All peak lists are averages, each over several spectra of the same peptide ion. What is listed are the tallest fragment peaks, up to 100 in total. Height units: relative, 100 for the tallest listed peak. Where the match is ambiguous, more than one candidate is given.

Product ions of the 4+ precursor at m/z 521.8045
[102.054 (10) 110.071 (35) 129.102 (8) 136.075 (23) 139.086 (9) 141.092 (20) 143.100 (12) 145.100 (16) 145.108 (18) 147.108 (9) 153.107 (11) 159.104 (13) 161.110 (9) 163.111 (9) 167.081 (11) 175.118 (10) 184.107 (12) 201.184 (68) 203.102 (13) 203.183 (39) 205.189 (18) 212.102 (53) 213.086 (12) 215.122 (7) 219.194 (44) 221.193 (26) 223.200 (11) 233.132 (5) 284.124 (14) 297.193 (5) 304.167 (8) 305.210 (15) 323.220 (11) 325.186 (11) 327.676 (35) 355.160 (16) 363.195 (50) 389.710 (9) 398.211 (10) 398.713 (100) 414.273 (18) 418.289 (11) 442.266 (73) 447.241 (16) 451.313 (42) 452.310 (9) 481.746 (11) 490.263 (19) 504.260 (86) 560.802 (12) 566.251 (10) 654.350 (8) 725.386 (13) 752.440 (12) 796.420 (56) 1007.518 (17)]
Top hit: [iTRAQ8plex]-HPDAAPNLIVTEAK[iTRAQ8plex]
Estimated probability: 0.99
PTMs: an iTRAQ 8-plex tag on the N-terminus and an iTRAQ 8-plex tag on K14
Bonds covered: 9 of 13
Protein: Protoporphyrinogen oxidase 1, chloroplastic (PPOX1, P55826)
Position in protein: 79-92
What each peak is:
mz,ion
102.05,immonium E
110.07,immonium H
184.11,internal PN-CO
212.10,internal PN
213.09,internal PD
284.12,internal PDA
305.21,tag ion
325.19,internal PNL
327.68,b_3++
355.16,internal PDAA
363.20,b_4++
389.71,b_5-H2O++
398.71,b_5++
414.27,a_1
442.27,b_1
447.24,b_6++
451.31,y_1
452.31,y_1 iso1
504.26,b_7++
560.80,b_8++
566.25,internal PDAAPN
654.35,b_3
725.39,b_4
752.44,y_4
796.42,b_5
1007.52,b_7

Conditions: Material from Arabidopsis thaliana was analysed. Fragmentation method: HCD.